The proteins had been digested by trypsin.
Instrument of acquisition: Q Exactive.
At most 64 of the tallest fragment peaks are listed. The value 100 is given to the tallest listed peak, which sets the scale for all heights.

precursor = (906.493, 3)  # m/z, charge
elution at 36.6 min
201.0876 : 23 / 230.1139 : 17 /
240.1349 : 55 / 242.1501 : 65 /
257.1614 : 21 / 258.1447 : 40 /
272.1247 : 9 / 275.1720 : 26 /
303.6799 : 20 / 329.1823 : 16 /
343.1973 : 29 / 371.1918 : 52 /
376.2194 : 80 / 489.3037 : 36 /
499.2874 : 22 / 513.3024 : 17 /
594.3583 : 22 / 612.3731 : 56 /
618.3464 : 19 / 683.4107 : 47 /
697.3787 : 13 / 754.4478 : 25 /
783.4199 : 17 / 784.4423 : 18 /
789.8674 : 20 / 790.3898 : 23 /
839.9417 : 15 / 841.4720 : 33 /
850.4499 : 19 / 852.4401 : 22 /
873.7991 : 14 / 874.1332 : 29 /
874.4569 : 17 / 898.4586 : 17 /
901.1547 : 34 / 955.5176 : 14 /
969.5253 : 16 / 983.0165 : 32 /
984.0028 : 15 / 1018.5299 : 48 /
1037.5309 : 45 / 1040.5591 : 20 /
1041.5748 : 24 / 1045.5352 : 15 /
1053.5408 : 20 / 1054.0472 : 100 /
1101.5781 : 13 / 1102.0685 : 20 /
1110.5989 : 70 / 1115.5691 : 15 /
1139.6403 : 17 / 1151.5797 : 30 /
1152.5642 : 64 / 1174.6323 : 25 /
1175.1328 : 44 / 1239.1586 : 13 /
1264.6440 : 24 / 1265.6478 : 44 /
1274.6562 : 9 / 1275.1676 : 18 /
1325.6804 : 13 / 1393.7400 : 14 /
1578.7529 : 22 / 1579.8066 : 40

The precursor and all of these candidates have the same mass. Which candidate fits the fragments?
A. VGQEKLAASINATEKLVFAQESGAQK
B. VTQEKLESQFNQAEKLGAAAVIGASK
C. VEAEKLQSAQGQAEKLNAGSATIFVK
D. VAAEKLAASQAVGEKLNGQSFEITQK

Candidate D: VAAEKLAASQAVGEKLNGQSFEITQK.

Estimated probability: 99%
Fragment ions:
- 201.0876: internal-AE
- 230.1139: internal-TQ
- 242.1501: b_3
- 257.1614: y_2-H2O
- 258.1447: y_2-NH3
- 272.1247: internal-AAE
- 275.1720: y_2
- 329.1823: internal-AEK
- 343.1973: a_4
- 371.1918: b_4
- 376.2194: y_3
- 489.3037: y_4
- 499.2874: b_5
- 594.3583: b_6-H2O
- 612.3731: b_6
- 618.3464: y_5
- 683.4107: b_7
- 754.4478: b_8
- 841.4720: b_9
- 852.4401: y_7
- 969.5253: b_10
- 1037.5309: y_9
- 1040.5591: b_11
- 1053.5408: y_20++
- 1101.5781: y_21-NH3++
- 1139.6403: b_12
- 1151.5797: y_10
- 1264.6440: y_11
- 1265.6478: y_24-NH3++